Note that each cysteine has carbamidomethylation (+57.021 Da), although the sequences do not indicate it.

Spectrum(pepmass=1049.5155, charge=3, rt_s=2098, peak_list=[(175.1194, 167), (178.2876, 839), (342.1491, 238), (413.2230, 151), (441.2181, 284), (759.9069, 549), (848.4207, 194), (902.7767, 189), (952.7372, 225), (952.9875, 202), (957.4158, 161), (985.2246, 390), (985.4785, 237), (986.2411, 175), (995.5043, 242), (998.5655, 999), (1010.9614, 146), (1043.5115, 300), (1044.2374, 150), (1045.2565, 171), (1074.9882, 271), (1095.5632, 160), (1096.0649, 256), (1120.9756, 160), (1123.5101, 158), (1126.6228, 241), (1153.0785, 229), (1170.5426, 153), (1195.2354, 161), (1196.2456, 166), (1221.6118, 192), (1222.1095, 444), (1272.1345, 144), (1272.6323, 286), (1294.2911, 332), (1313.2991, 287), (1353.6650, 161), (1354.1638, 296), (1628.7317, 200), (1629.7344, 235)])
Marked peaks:
  175.1194 y1
  342.1491 b3
  413.2230 a4
  441.2181 b4
  759.9069 y14 2+
  957.4158 b8
  995.5043 y19 2+
  998.5655 y9
  1010.9614 b19 2+
  1043.5115 prec-H2O 3+
  1074.9882 b20 2+
  1095.5632 y21 2+
  1096.0649 y21 2+ M+1
  1123.5101 b21 2+
  1126.6228 y10
  1153.0785 y22 2+
  1221.6118 y23 2+
  1222.1095 y23 2+ M+1
  1272.1345 y24 2+
  1272.6323 y24 2+ M+1
  1353.6650 y25 2+
  1354.1638 y25 2+ M+1
  1628.7317 b15
  1629.7344 b15 M+1
Putative peptide: [Gln->pyro-Glu]-QVMVYTHDSIGLGEDGPTHQPVEQVASLR, 90%
Modifications: cyclisation to pyroglutamate on the N-terminus; Backbone bonds with an ion: 12 of 28; Protein: Transketolase 1 (tktA, P27302); Location: 455-483; Taxon: Escherichia coli

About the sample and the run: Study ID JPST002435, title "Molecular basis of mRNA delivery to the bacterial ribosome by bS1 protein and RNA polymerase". In terms of species, the sample is from Escherichia coli. Sample details: fraction: peptide SEC fraction 6. Protease used: trypsin. The measurements used Orbitrap Fusion Lumos as the mass spectrometer and HCD for fragmentation.